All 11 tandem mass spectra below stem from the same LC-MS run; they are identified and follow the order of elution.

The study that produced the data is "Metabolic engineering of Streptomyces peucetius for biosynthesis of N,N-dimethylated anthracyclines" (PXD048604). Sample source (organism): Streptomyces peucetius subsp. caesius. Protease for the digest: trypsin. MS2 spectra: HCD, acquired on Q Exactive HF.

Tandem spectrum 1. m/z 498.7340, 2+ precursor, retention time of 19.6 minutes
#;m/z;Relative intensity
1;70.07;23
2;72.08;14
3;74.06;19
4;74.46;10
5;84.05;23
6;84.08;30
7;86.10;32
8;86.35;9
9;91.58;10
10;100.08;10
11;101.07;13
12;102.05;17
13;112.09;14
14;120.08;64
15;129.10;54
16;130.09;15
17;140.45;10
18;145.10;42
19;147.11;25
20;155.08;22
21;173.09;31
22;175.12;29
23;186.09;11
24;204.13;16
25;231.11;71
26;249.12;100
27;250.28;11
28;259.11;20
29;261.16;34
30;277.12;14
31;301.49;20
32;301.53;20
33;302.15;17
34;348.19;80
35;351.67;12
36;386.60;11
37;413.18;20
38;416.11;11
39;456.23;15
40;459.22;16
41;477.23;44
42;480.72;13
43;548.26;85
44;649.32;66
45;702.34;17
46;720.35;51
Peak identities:
T immonium: 74.06
E-H2O immonium: 84.05
K-NH3 immonium: 84.08
a1: 102.05
F immonium: 120.08
y1-H2O: 129.10
y1-NH3: 130.09
int. AT-CO: 145.10
y1: 147.11
int. AT-H2O: 155.08
int. AT: 173.09
y2: 204.13
a2: 249.12
b2-H2O: 259.11
y3: 261.16
b2: 277.12
y4: 348.19
y8-H2O 2+: 351.67
y5-H2O: 459.22
y5: 477.23
y6: 548.26
y7: 649.32
y8-H2O: 702.34
y8: 720.35
Possible identities: {"EFATAESGGK": "probable, 90%"}
Modified residues: none; Formula: C42H65N11O17; Measured neutral mass: 995.453 Da

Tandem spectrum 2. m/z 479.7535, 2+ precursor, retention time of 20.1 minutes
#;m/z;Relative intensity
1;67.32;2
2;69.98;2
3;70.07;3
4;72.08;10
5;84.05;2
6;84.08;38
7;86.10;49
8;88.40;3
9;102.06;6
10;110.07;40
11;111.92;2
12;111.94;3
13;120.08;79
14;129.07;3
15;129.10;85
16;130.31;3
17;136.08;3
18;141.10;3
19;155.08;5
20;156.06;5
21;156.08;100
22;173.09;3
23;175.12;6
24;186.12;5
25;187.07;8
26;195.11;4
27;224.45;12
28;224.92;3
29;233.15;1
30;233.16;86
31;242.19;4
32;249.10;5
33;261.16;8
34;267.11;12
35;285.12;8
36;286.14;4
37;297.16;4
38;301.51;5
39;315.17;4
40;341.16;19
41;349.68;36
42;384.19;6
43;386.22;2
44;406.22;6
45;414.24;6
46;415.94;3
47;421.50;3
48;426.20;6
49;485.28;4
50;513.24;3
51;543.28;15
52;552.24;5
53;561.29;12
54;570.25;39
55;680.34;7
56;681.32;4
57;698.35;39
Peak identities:
V immonium: 72.08
E-H2O immonium: 84.05
K-NH3 immonium: 84.08
L/I immonium: 86.10
E immonium: 102.06
H immonium: 110.07
F immonium: 120.08
y1: 156.08
int. KG: 186.12
int. GE: 187.07
a2: 233.16
int. IK: 242.19
b2: 261.16
y2-H2O: 267.11
y2: 285.12
int. GEV: 286.14
int. KGE-H2O: 297.16
int. KGE: 315.17
y6-NH3 2+: 341.16
y6 2+: 349.68
y3: 384.19
y7 2+: 406.22
int. KGEV: 414.24
y5-H2O: 552.24
y5: 570.25
y6-H2O: 680.34
y6-NH3: 681.32
y6: 698.35
Possible identities: {"FIKGEVEH": "secure, 99%"}
Modified residues: none; Formula: C44H67N11O13; Measured neutral mass: 957.492 Da

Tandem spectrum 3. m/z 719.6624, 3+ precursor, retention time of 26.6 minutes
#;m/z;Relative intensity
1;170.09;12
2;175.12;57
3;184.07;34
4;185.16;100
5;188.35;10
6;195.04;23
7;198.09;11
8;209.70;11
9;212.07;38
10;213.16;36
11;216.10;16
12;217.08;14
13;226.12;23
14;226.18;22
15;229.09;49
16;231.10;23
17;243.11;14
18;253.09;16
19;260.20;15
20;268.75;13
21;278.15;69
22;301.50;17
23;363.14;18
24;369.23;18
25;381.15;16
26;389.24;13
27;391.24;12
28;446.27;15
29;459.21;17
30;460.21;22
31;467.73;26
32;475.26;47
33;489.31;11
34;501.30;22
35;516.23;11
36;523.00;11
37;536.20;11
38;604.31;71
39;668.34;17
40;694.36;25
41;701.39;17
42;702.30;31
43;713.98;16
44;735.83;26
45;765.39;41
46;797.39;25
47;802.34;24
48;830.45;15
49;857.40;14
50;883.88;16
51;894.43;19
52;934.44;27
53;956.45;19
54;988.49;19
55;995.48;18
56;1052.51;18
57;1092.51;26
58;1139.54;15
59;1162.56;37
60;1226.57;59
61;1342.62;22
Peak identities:
int. GAS-H2O: 198.09
b2-NH3: 212.07
int. GAS: 216.10
b2: 229.09
y2: 278.15
int. HEN-H2O: 363.14
int. HEN: 381.15
y3: 391.24
y7-NH3 2+: 459.21
y7 2+: 467.73
y5: 668.34
precursor-NH3 3+: 713.98
y13 2+: 735.83
y6: 797.39
b15 2+: 802.34
b16 2+: 883.88
y7: 934.44
y9: 1092.51
y11: 1342.62
Possible identities: {"NNTDNKGASYGTHENYLMK": "secure, 99%"}
Modified residues: none; Formula: C90H137N27O33S; Measured neutral mass: 2155.965 Da

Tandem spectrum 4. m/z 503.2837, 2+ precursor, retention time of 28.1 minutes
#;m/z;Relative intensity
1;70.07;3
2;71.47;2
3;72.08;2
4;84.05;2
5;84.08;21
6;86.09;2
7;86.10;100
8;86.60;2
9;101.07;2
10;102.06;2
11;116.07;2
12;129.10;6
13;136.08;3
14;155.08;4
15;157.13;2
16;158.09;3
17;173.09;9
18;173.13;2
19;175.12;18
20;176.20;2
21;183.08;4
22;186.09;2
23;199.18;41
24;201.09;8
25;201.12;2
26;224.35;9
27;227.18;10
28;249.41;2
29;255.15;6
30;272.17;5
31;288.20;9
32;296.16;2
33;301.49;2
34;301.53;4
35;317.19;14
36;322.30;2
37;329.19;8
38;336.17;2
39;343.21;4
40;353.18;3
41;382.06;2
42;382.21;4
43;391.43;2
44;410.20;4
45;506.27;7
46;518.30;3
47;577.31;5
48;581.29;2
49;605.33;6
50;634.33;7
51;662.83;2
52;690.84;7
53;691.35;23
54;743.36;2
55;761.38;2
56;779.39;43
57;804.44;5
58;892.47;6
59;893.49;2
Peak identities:
E-H2O immonium: 84.05
L/I immonium: 86.10
E immonium: 102.06
y1-NH3: 158.09
int. LS-CO: 173.13
y1: 175.12
a2: 199.18
int. LS: 201.12
b2: 227.18
y2: 288.20
y4: 518.30
y5: 605.33
y7-H2O: 761.38
y7: 779.39
y8: 892.47
Possible identities: {"ILSSSTELR": "secure, 99%"}
Modified residues: none; Formula: C42H76N12O16; Measured neutral mass: 1004.553 Da

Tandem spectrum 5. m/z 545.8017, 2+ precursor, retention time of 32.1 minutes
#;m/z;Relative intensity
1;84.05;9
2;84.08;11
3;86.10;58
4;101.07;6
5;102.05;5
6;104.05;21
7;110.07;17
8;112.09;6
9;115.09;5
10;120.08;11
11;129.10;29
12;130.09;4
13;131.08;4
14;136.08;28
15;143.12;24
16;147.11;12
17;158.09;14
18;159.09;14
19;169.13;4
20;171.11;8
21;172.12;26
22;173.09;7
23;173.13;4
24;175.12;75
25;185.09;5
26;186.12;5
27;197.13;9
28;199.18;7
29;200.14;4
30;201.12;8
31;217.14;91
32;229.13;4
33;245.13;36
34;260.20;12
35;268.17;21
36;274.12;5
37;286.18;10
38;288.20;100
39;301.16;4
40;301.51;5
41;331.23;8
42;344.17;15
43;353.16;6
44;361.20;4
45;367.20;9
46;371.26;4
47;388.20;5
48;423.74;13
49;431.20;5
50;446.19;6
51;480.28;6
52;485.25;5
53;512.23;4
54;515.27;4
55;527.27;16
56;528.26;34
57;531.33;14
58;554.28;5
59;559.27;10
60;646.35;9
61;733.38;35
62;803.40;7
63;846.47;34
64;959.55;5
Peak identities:
K-NH3 immonium: 84.08
L/I immonium: 86.10
M immonium: 104.05
R-NH3 immonium: 112.09
y1-NH3: 158.09
int. LS-CO: 173.13
y1: 175.12
int. LS: 201.12
a2: 217.14
b2: 245.13
y2: 288.20
y6 2+: 367.20
y7 2+: 423.74
int. SDKD: 446.19
y8 2+: 480.28
y4: 531.33
y5: 646.35
y6: 733.38
b7: 803.40
y7: 846.47
y8: 959.55
Possible identities: {"MLLSDKDIR": "secure, 99%"}
Modified residues: none; Formula: C46H83N13O15S; Measured neutral mass: 1089.589 Da

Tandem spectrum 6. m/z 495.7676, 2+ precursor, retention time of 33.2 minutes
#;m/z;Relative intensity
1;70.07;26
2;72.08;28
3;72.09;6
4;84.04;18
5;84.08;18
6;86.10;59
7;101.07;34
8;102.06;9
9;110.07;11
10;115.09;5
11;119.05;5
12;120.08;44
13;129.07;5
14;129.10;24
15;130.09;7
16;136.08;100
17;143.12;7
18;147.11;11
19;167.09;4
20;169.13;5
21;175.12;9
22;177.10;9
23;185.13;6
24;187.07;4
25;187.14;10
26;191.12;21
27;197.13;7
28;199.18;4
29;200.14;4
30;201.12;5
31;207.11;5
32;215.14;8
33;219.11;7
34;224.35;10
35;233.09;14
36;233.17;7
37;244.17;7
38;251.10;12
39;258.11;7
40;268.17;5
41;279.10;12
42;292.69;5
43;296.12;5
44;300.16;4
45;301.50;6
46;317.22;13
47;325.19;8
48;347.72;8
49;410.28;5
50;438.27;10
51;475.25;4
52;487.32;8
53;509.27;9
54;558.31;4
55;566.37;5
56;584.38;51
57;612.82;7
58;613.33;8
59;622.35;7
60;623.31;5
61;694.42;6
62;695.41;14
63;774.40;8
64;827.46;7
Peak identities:
P immonium: 70.07
Q-NH3 immonium: 84.04
K-NH3 immonium: 84.08
L/I immonium: 86.10
Q immonium: 101.07
y1-H2O: 129.10
y1-NH3: 130.09
Y immonium: 136.08
y1: 147.11
y5 2+: 244.17
a2: 251.10
int. PGL: 268.17
b2: 279.10
y6 2+: 292.69
y3: 317.22
int. PGLG: 325.19
int. PGLGL: 438.27
y5: 487.32
y6: 584.38
y7-NH3: 695.41
y8: 827.46
Possible identities: {"YDQPGLGLK": "secure, 99%"}
Modified residues: none; Formula: C45H71N11O14; Measured neutral mass: 989.521 Da

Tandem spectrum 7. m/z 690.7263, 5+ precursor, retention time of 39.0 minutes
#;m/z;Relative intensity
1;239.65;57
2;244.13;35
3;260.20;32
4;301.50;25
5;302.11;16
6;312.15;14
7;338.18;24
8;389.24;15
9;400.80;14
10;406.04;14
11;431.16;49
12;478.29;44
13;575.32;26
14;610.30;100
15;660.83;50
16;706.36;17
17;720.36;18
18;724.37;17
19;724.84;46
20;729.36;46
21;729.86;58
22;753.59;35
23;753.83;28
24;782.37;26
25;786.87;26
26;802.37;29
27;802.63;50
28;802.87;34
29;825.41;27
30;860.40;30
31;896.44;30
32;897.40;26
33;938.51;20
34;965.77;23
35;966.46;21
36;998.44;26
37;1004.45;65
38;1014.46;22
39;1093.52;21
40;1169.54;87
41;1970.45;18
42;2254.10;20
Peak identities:
y3 2+: 239.65
b2: 244.13
int. PVD: 312.15
y3: 478.29
y10 2+: 610.30
y11 2+: 660.83
y5-H2O: 706.36
y12-H2O 2+: 720.36
y12 2+: 729.36
y12 2+ isotope: 729.86
y13 2+: 786.87
y14 2+: 860.40
y26 3+: 965.77
Possible identities: {"DKPVDGSRPTPADSSGYFDHTPQNVGMDFRR": "probable, 90%"}
Modified residues: none; Formula: C147H221N45O50S; Measured neutral mass: 3448.595 Da

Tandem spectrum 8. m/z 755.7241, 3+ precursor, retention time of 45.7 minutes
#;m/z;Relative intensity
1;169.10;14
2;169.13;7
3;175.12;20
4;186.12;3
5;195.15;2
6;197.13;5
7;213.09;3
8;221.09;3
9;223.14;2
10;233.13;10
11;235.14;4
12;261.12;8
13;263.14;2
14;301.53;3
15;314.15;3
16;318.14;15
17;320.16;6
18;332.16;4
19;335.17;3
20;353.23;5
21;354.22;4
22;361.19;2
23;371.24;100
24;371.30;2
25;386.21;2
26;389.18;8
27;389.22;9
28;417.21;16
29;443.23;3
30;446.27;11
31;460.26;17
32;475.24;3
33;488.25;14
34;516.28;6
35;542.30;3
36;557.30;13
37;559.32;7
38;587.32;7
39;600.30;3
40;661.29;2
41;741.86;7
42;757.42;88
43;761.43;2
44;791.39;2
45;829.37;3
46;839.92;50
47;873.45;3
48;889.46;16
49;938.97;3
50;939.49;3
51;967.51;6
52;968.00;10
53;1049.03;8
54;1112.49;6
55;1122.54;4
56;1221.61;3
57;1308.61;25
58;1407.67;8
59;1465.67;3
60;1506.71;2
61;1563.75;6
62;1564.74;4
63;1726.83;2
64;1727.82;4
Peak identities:
b2: 169.10
int. VP-CO: 169.13
y1: 175.12
y3 2+: 186.12
int. VP: 197.13
int. DP: 213.09
int. YG: 221.09
int. PY-CO: 233.13
int. PY: 261.12
b3-H2O: 314.15
int. PYG: 318.14
int. YGV: 320.16
b3: 332.16
y3-H2O: 353.23
y3-NH3: 354.22
a4: 361.19
y3: 371.24
b4: 389.18
int. PYGV: 417.21
a5: 460.26
b5: 488.25
int. PYGVV: 516.28
y5: 557.30
a6: 559.32
b6: 587.32
y10 2+: 600.30
y13 2+: 741.86
y14 2+: 791.39
y15 2+: 839.92
y16 2+: 889.46
y18 2+: 967.51
y18 2+ isotope: 968.00
y19 2+: 1049.03
Possible identities: {"APYGVVPVPADEERLDADPVR": "secure, 99%"}
Modified residues: none; Formula: C100H157N27O33; Measured neutral mass: 2264.150 Da

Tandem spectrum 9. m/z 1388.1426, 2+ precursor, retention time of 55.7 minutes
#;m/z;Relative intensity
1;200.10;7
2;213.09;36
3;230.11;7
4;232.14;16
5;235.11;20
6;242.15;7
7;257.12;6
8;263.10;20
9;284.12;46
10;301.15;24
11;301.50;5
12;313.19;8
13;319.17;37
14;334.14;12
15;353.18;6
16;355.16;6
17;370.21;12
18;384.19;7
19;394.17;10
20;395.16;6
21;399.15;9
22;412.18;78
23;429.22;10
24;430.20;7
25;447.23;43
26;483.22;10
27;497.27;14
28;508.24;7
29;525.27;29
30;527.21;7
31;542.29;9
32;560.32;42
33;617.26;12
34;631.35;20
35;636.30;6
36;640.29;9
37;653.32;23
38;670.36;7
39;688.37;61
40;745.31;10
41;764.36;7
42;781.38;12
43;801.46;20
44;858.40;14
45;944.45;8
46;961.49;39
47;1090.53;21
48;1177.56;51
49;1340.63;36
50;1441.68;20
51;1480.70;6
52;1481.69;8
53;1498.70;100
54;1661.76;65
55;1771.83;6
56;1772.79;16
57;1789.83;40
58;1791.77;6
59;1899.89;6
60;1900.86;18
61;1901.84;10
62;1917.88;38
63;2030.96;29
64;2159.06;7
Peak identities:
int. AQ: 200.10
int. PD: 213.09
y2: 232.14
a2: 235.11
int. QL: 242.15
int. QQ: 257.12
b2: 263.10
int. APD: 284.12
int. AQL: 313.19
y3: 319.17
b3: 334.14
int. APDA: 355.16
int. QLQ: 370.21
int. PDAQ: 412.18
y4-H2O: 429.22
y4-NH3: 430.20
y4: 447.23
int. PDAQL: 525.27
y5: 560.32
b6: 617.26
y6: 631.35
int. PDAQLQ: 653.32
y7-H2O: 670.36
y7: 688.37
b7: 745.31
y8: 801.46
b8: 858.40
y9: 961.49
y10: 1090.53
y11: 1177.56
y12: 1340.63
y13: 1441.68
y14: 1498.70
y15: 1661.76
y16-NH3: 1772.79
y16: 1789.83
y17-NH3: 1900.86
y17: 1917.88
y18: 2030.96
Possible identities: {"DFAPDAQLQQYGTYSEC[Carbamidomethyl]LGALQSGR": "secure, 99%"}
Modified residues: carbamidomethylation on C17; Formula: C119H179N33O42S; Measured neutral mass: 2774.271 Da

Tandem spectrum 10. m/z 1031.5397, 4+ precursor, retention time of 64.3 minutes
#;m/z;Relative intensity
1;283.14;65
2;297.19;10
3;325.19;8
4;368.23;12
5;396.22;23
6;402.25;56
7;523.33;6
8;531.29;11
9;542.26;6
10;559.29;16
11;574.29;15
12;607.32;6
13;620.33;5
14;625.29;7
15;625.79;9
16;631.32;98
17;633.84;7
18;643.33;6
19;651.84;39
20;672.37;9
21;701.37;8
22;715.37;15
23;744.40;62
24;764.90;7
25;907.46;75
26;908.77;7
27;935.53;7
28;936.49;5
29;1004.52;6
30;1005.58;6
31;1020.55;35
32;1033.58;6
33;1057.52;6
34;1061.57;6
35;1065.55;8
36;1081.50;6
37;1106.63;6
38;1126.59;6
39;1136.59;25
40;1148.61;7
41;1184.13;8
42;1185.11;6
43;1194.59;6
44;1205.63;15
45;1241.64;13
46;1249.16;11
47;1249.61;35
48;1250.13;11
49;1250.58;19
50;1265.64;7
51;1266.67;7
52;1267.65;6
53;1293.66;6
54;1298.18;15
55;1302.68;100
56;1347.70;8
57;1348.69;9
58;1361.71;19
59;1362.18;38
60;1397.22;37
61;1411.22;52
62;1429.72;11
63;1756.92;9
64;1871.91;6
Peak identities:
int. PGQ: 283.14
int. PAGV: 325.19
int. PGQL: 396.22
y4: 402.25
b5: 523.33
int. PGQLY: 559.29
y6: 574.29
y7: 631.32
b12 2+: 633.84
y13-NH3 2+: 643.33
y13 2+: 651.84
int. PGQLYI: 672.37
y14 2+: 701.37
b13 2+: 715.37
y8: 744.40
b14 2+: 764.90
y9: 907.46
b10: 1005.58
y10: 1020.55
b11: 1106.63
y22 2+: 1126.59
b20 2+: 1136.59
y11: 1148.61
y23 2+: 1184.13
b21 2+: 1185.11
y12: 1205.63
y24 2+: 1241.64
b12-NH3: 1249.61
b12: 1266.67
y25 2+: 1298.18
y13: 1302.68
y26 2+: 1347.70
b25 2+: 1361.71
b26 2+: 1411.22
b13: 1429.72
b16: 1756.92
b17: 1871.91
Possible identities: {"VPIGRPISNATC[Carbamidomethyl]YVLDDMLRPQPAGVPGQLYIGGDGVAR": "secure, 99%"}
Modified residues: carbamidomethylation on C12; Formula: C181H292N52O54S2; Measured neutral mass: 4122.130 Da

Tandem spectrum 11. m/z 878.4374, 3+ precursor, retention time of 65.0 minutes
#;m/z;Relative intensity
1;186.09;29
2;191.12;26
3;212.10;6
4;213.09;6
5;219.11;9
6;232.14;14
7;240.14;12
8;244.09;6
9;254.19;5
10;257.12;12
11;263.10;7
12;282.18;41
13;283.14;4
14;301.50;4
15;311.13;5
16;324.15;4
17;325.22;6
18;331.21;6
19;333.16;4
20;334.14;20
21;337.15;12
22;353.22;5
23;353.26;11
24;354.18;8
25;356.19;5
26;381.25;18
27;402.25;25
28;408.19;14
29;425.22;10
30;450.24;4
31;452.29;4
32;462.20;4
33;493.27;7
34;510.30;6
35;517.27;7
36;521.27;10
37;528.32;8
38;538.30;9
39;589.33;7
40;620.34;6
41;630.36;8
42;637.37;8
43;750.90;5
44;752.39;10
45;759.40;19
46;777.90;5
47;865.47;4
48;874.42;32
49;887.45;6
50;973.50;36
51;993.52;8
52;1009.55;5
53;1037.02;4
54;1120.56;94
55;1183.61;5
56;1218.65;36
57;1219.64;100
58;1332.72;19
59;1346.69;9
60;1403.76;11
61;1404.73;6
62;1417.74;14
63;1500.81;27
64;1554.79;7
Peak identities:
a2: 191.12
b2: 219.11
b3: 334.14
b5: 462.20
y5: 589.33
y6: 752.39
y13 2+: 777.90
y7: 865.47
y8: 993.52
y17 2+: 1037.02
y10: 1218.65
y11: 1346.69
y12: 1417.74
y13: 1554.79
Possible identities: {"AFDAGVANFWHAQPQQLYAELTR": "secure, 99%"}
Modified residues: none; Formula: C121H173N33O34; Measured neutral mass: 2632.290 Da